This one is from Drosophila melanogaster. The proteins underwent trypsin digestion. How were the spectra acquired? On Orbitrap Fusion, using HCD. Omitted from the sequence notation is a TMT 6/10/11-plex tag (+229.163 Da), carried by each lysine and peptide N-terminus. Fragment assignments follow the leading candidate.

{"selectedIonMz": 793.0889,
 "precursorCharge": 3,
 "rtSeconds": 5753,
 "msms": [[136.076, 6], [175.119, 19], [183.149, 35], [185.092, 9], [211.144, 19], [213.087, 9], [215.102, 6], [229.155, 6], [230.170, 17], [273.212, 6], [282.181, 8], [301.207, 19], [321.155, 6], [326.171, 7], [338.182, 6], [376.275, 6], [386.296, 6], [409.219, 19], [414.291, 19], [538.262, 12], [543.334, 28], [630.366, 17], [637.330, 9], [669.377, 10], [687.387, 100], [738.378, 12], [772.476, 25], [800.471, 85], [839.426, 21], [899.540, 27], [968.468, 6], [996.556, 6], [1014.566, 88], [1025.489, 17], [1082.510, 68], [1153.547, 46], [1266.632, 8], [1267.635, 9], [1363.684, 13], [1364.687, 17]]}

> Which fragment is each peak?
- 136.076: immonium Y
- 175.119: y1+
- 183.149: internal PL-CO
- 185.092: internal DP-CO
- 211.144: internal PL
- 213.087: internal DP
- 215.102: internal VD
- 230.170: tag ion
- 273.212: a1+
- 282.181: internal PLA
- 301.207: b1+
- 321.155: y2-NH3+
- 326.171: internal DPL
- 338.182: y2+
- 386.296: a2+
- 409.219: y3+
- 414.291: b2+
- 538.262: y4+
- 543.334: b3+
- 630.366: b4+
- 637.330: y5+
- 669.377: b5-H2O+
- 687.387: b5+
- 738.378: y6+
- 772.476: a6+
- 800.471: b6+
- 839.426: y7+
- 899.540: b7+
- 968.468: y8+
- 996.556: b8-H2O+
- 1014.566: b8+
- 1025.489: y9+
- 1082.510: y10+
- 1153.547: y11+
- 1266.632: y12+
- 1267.635: y12+ isotope
- 1363.684: y13+
- 1364.687: y13+ isotope

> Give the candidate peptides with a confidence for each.
AIESGLVDPLAGGETTVEAYR
ID confidence: 99%